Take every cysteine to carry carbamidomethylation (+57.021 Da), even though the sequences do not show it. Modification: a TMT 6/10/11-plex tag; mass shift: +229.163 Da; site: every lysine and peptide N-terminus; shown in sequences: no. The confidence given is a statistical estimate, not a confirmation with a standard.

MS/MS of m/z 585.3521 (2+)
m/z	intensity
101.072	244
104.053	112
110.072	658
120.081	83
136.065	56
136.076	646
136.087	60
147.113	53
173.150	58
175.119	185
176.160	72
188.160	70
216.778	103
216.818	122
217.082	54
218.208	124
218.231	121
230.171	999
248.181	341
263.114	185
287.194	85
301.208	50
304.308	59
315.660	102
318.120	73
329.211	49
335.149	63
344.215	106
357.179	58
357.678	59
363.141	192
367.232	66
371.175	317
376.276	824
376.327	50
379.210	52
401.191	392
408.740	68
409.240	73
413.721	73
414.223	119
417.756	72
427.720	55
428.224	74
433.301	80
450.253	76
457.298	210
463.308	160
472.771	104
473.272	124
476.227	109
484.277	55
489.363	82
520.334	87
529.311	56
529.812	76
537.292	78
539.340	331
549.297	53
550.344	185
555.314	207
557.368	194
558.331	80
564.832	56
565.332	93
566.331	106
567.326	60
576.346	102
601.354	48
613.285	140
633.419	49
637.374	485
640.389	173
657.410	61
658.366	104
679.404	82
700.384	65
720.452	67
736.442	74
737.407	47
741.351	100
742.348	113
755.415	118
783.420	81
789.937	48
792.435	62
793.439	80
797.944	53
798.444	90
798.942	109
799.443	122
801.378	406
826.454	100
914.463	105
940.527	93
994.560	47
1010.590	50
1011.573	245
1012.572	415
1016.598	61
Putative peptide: GYSLSGK - 80%
Observed mass: 1168.690 Da
Peak annotations: 230.171 is intact tag; 376.276 is y1; 136.076 is imm(Y); 576.346 is prec-H2O²⁺; 520.334 is y3; 287.194 is b1; 433.301 is y2; 537.292 is b3; 720.452 is y5; 633.419 is y4; 737.407 is b5

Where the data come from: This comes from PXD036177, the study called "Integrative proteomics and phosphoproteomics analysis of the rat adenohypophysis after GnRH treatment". The material is from Rattus norvegicus. The sample: material: adenohypophysis; multiplexed conditions: negative control and GnRH (gonadorelin) treated. The protein sample was treated with trypsin for digestion. Recorded with HCD fragmentation (instrument: Q Exactive HF).